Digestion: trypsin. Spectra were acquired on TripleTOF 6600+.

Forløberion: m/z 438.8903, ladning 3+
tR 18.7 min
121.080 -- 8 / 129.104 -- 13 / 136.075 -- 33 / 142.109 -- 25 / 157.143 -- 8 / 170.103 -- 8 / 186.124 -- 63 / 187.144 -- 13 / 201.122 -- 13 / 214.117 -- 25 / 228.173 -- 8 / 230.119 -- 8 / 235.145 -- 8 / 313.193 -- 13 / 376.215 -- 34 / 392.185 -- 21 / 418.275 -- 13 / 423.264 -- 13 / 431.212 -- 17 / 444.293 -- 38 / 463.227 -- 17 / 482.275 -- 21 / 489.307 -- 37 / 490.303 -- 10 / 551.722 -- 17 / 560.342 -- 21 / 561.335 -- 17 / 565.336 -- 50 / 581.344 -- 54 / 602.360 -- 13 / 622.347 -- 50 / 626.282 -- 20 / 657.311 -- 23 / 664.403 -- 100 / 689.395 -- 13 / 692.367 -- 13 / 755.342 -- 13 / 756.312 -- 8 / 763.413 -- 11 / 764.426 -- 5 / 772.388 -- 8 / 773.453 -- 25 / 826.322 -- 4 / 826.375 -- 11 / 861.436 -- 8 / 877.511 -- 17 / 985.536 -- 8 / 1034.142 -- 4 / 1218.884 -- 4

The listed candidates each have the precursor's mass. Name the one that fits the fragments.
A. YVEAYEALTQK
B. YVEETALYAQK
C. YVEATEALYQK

Select A (YVEAYEALTQK).

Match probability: 0.99
Matched peaks: 129.104 = y1-H2O | 136.075 = Imm-Y | 235.145 = a2 | 376.215 = y3 | 392.185 = b3 | 463.227 = b4 | 489.307 = y4 | 560.342 = y5 | 626.282 = b5 | 689.395 = y6 | 755.342 = b6 | 826.375 = b7